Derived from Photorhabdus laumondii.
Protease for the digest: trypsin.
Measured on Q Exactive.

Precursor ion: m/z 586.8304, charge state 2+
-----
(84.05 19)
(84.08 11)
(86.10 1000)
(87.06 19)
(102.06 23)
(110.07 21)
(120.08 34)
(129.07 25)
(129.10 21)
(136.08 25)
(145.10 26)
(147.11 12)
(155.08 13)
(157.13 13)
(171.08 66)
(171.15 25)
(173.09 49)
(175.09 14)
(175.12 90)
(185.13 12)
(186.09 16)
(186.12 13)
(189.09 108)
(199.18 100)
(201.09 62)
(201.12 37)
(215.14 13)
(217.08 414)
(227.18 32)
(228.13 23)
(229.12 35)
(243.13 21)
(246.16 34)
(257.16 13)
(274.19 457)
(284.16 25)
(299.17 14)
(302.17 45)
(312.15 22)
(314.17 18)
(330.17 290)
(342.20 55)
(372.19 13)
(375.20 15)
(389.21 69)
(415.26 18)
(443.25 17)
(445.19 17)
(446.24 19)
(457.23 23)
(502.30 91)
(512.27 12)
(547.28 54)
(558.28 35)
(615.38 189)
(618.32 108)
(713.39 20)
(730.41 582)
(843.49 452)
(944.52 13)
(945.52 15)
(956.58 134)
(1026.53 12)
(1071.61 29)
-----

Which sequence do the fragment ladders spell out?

With a charge of 2+, the precursor at m/z 586.8304 amounts to 1171.646 Da as a neutral molecule.

With water plus a proton (19.018) as the starting point, the y ladder from the C-terminus reads:
y1 175.12: +156.10 = R
y2 274.19: +99.07 = V
y3 389.21: +115.02 = D
y4 502.30: +113.09 = L/I
y5 615.38: +113.08 = L/I
y6 730.41: +115.03 = D
y7 843.49: +113.08 = L/I
y8 956.58: +113.09 = L/I
y9 1071.61: +115.03 = D
MH+ exceeds the last y ion by 101.04, corresponding to T

b fragments, read from the N-terminus, starting with one proton (1.007):
b2 217.08: +216.07 = a gap consistent with D + T, or E + S
b3 330.17: +113.09 = L/I
b4 443.25: +113.08 = L/I
b5 558.28: +115.03 = D

Answer: the peptide is TDIIDLIDVR, with calculated mass 1171.645 Da. Telling L from I takes more than these masses.

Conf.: 0.99
Peak identities:
ion	m/z
imm L/I	86.10
y1	175.12
a2	189.09
int. II-CO	199.18
int. DI-CO	201.12
b2	217.08
int. II	227.18
int. DI	229.12
y2-NH3	257.16
y2	274.19
a3	302.17
b3-H2O	312.15
b3	330.17
int. DII	342.20
y3-NH3	372.19
y3	389.21
a4	415.26
b4	443.25
int. DIID	457.23
y4	502.30
b5	558.28
y5	615.38
y6	730.41
y7	843.49
y8	956.58
y9	1071.61
Another precursor seems to contribute: AELEANLANVLATAEAR, 3+, precursor 585.98. Ions: b2 201.09, y2 246.16, b3 314.17, y3 375.20, y4 446.24, y5 547.28, y6 618.32, y9 944.52